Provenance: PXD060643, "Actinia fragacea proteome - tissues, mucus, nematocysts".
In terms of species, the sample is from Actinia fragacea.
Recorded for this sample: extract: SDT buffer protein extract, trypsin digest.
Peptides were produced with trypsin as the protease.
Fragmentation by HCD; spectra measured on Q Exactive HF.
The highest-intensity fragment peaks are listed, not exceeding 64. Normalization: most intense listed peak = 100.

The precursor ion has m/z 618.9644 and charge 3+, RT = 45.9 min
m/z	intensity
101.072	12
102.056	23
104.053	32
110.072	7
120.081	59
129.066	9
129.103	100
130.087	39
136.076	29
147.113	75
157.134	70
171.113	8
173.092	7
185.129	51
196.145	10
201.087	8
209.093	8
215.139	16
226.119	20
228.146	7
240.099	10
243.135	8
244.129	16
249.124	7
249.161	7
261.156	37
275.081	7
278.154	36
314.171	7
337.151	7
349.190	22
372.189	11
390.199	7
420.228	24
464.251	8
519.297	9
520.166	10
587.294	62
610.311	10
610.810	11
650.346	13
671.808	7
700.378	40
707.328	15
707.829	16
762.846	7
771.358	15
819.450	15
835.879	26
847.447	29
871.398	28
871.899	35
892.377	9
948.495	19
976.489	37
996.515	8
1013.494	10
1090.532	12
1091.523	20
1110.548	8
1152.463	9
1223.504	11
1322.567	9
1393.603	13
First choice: LAEQAERYDEMVAAMK - high, 99%
Mods: none
Molecular formula: C78H127N21O27S2
Theoretical neutral mass: 1853.8652 Da
Mass error: +3.3 ppm
Explained intensity: 51%
Cleavages seen: 10 of 15
Fragment ions: 101.07: imm(Q); 102.06: imm(E); 104.05: imm(M); 129.10: y1-H2O; 130.09: y1-NH3; 136.08: imm(Y); 147.11: y1; 157.13: a2; 185.13: b2; 278.15: y2; 314.17: b3; 349.19: y3; 420.23: y4; 519.30: y5; 671.81: y11²⁺; 707.33: y12²⁺; 707.83: y12²⁺ 13C; 762.85: y13-NH3²⁺; 771.36: y13²⁺; 835.88: y14²⁺; 871.40: y15²⁺; 871.90: y15²⁺ 13C